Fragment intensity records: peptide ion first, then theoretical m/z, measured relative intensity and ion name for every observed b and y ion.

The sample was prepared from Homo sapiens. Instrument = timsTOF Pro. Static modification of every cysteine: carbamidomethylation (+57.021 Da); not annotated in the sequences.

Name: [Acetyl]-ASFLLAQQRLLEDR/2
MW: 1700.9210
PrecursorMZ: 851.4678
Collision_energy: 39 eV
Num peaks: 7
201.087 940 b2+
461.239 999 b4+
645.357 576 y5+
645.361 449 b6+
929.516 406 y7+
1057.575 449 y8+
1057.579 271 b9+

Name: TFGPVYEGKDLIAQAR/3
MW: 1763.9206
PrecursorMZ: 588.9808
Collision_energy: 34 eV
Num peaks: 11
445.252 653 y4+
558.336 519 y5+
632.338 999 y11++
671.420 244 y6+
730.399 999 y13++
758.910 826 y14++
786.447 629 y7+
971.563 889 y9+
1100.606 559 y10+
1207.599 606 b11+
1263.669 621 y11+

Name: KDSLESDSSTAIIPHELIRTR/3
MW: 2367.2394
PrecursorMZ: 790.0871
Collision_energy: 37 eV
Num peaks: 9
331.161 250 b3+
561.251 425 b11++
573.288 452 b5+
660.320 540 b6+
674.336 938 b13++
775.347 999 b7+
791.391 533 b15++
1021.590 324 y8+
1247.758 277 y10+

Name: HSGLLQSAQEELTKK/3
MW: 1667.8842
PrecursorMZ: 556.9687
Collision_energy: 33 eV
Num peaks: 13
282.120 891 b3+
376.255 699 y3+
395.204 999 b4+
489.340 949 y4+
508.288 366 b5+
618.382 691 y5+
636.346 649 b6+
723.378 508 b7+
747.425 758 y6+
794.416 716 b8+
875.483 466 y7+
1033.552 316 y9+
1161.611 483 y10+

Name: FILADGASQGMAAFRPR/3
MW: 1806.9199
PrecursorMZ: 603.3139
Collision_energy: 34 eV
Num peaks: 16
428.273 206 y3+
517.272 340 y9++
560.788 336 y10++
575.341 309 y4+
596.306 574 y11++
624.817 999 y12++
646.378 345 y5+
682.330 367 y13++
717.415 426 y6+
717.849 367 y14++
774.391 761 y15++
775.398 475 b8+
830.933 296 y16++
848.456 112 y7+
905.477 327 y8+
1033.536 130 y9+